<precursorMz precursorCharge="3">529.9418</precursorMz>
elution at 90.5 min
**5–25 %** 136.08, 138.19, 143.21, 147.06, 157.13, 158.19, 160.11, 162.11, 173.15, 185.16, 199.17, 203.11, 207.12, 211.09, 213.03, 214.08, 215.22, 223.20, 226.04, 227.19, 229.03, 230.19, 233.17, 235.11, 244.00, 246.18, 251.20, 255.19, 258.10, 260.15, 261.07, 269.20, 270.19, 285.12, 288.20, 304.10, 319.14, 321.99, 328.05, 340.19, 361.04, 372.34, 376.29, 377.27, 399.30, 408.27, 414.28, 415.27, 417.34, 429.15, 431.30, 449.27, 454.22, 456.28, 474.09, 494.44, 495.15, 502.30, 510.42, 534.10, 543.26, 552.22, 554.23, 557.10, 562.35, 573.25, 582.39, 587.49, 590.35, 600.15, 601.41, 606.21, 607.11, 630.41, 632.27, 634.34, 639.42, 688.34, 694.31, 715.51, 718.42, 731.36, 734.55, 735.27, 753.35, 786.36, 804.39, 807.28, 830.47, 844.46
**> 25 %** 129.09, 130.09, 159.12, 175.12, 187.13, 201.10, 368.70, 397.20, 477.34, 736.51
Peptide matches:
  FSSM[+15.9949]LNGVPELHLK (confidence 0.99)
Formula: C71H114N18O21S
Monoisotopic mass: 1586.8127 Da
Precursor error: -5.7 ppm
Share of listed intensity explained: 25%
Cleavages seen: 10 of 13
Observed mass: 1586.804 Da
Fragment ions: y1 (147.06), y2 (260.15), y3 (397.20), y4 (510.42), y5 (639.42), y6 (736.51), b2 (235.11), b3 (321.99), b5 (582.39), b7 (753.35), b7++ (377.27), y1-H2O (129.09), y6-H2O (718.42), b3-H2O (304.10), a2 (207.12)

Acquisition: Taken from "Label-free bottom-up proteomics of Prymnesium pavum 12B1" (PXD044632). The sample analysed here came from Prymnesium parvum. Experimental condition: strain: 12B1; material: lyophilized cell pellet; extract: tryptic peptides (urea/SDS lysate). The digestion used trypsin. Instrument and fragmentation method: Orbitrap Fusion, HCD. Fragment m/z values are accurate only to about 0.5.